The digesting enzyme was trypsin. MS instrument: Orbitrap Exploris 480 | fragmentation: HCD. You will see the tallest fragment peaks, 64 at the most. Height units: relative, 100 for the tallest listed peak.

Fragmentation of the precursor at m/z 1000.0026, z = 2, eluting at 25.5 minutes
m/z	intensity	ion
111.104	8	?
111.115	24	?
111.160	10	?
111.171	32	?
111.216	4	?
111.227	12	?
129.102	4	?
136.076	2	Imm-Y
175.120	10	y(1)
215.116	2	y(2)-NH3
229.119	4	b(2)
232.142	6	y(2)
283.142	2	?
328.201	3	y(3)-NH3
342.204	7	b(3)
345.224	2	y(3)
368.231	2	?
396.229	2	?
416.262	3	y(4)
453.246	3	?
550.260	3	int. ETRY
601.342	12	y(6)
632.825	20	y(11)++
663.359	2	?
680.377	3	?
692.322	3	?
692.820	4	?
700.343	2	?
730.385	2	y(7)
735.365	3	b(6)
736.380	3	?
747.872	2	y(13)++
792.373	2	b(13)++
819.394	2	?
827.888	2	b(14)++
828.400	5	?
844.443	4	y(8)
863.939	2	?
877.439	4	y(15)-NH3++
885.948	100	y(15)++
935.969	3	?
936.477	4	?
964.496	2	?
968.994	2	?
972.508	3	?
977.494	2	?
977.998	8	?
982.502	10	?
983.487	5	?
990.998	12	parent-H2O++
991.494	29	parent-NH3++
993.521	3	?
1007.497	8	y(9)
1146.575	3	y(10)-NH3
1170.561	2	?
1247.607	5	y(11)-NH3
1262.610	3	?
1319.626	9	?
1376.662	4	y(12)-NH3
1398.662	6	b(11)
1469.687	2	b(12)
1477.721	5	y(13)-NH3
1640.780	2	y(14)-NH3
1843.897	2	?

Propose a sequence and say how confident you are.
IDIYTETRYNEANAIGR
Est. probability: 99%